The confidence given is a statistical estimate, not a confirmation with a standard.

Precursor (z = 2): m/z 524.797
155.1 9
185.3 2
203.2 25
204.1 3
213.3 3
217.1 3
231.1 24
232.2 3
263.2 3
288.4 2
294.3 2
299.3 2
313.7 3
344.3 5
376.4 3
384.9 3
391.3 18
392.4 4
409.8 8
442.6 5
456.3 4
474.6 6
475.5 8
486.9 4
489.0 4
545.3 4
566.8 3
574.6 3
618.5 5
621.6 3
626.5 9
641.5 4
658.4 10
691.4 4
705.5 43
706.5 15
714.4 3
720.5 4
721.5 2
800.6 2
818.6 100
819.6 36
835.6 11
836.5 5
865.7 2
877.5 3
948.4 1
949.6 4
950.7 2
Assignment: VMISNLPFK (0.99)
PTMs: none
Molecular formula: C49H81N11O12S
Share of listed intensity explained: 74%
Protein match: RNA-binding protein 12B-B (Rbm12b2, Q66JV4)
Organism: Mus musculus
Neutral mass: 1047.579 Da
Order not fixed by the main ion series: F8-K9
Ions assigned:
155.1 9 ?
185.3 2 ?
203.2 25 a2
204.1 3 ?
213.3 3 b2-H2O
217.1 3 ?
231.1 24 b2
232.2 3 ?
263.2 3 ?
288.4 2 ?
294.3 2 y2
299.3 2 ?
313.7 3 ?
344.3 5 b3
376.4 3 ?
384.9 3 ?
391.3 18 y3
392.4 4 y3 isotope
409.8 8 y7^2+
442.6 5 ?
456.3 4 ?
474.6 6 ?
475.5 8 y8^2+
486.9 4 ?
489.0 4 ?
545.3 4 b5
566.8 3 ?
574.6 3 ?
618.5 5 y5
621.6 3 ?
626.5 9 ?
641.5 4 b6-NH3
658.4 10 b6
691.4 4 ?
705.5 43 y6
706.5 15 y6 isotope
714.4 3 ?
720.5 4 ?
721.5 2 ?
800.6 2 y7-H2O
818.6 100 y7
819.6 36 y7 isotope
835.6 11 ?
836.5 5 ?
865.7 2 ?
877.5 3 ?
948.4 1 ?
949.6 4 y8
950.7 2 y8 isotope

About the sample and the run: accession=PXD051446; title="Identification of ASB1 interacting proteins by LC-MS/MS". Material from Mus musculus was analysed. Sample conditions: material: testis; treatment: anti-ASB1 immunoprecipitation; extract: immunoprecipitate, in-gel tryptic digest. The protein sample was treated with trypsin for digestion. The mass spectrometer used for acquisition was LTQ Orbitrap Velos. Fragment masses are of low resolution, good to about 0.5 m/z.